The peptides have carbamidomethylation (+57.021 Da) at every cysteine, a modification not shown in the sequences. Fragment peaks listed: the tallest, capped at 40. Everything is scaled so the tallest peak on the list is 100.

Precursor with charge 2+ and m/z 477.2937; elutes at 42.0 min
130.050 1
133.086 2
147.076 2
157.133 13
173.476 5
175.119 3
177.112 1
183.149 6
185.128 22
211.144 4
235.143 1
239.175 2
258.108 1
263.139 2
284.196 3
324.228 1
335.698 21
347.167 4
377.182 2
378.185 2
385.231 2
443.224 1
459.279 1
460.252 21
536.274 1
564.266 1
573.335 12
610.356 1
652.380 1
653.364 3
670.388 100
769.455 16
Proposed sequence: AIVPILGDR - almost certain
Theoretical neutral mass: 952.5706 Da; Precursor error: +2.4 ppm; Intensity explained: 90%; Bond coverage: 6 of 8; Protein: ATP-dependent RNA helicase eIF4A (tif1, B6K7Q6); Location: 49-57; Species: Schizosaccharomyces japonicus; Precursor neutral mass: 952.573 Da; Order taken from the database: A1-I2, G7-D8
Ion assignments: y1 (175.119) | y3 (347.167) | y4 (460.252) | y5 (573.335) | y6 (670.388) | y6^2 (335.698) | y7 (769.455) | y7^2 (385.231) | b2 (185.128) | b3 (284.196) | y4-17 (443.224) | y6-18 (652.380) | y6-17 (653.364) | a2 (157.133) | internal-PI-28 (183.149) | internal-PI (211.144) | internal-PIL (324.228)

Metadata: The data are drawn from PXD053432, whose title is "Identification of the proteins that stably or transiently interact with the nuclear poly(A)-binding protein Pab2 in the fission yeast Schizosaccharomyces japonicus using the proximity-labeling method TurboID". Organism of origin: Schizosaccharomyces japonicus. Sample details: material: vegetative cells; genotype: parental strain (untagged); treatment: no bait (parental control); extract: streptavidin enrichment of biotinylated proteins. Peptides were produced with trypsin as the protease. Run on Orbitrap Fusion, fragmented with HCD.